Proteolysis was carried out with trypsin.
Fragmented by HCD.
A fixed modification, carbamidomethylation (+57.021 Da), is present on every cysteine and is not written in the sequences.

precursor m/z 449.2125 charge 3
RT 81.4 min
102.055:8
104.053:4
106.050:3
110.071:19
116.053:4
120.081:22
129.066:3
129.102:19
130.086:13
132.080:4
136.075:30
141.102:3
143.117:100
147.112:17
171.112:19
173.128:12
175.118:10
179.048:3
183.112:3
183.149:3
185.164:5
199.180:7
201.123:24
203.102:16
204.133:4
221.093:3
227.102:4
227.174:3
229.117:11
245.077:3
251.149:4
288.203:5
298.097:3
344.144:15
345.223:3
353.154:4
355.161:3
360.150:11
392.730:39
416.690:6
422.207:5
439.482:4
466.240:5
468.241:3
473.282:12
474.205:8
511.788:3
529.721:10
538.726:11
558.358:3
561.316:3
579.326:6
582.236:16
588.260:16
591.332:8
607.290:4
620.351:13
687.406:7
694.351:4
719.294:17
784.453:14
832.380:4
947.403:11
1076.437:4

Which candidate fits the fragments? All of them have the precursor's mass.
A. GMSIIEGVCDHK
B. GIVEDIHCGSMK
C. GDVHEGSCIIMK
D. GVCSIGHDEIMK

The answer is GIVEDIHCGSMK, option B.

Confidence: 99%
Labelled peaks: a2+ = 143.117 | VE-CO internal = 201.123 | immonium H = 110.071 | b2+ = 171.112 | y1-H2O+ = 129.102 | y6+ = 719.294 | y1+ = 147.112 | y5+ = 582.236 | y10++ = 588.260 | VED internal = 344.144 | y1-NH3+ = 130.086 | y6++ = 360.150 | y8+ = 947.403 | VE internal = 229.117 | y9++ = 538.726 | y9-H2O++ = 529.721 | y8++ = 474.205 | immonium E = 102.055 | y7++ = 416.690 | y4+ = 422.207 | y7+ = 832.380 | immonium M = 104.053 | IH internal = 251.149 | y9+ = 1076.437 | ED internal = 245.077 | HC internal = 298.097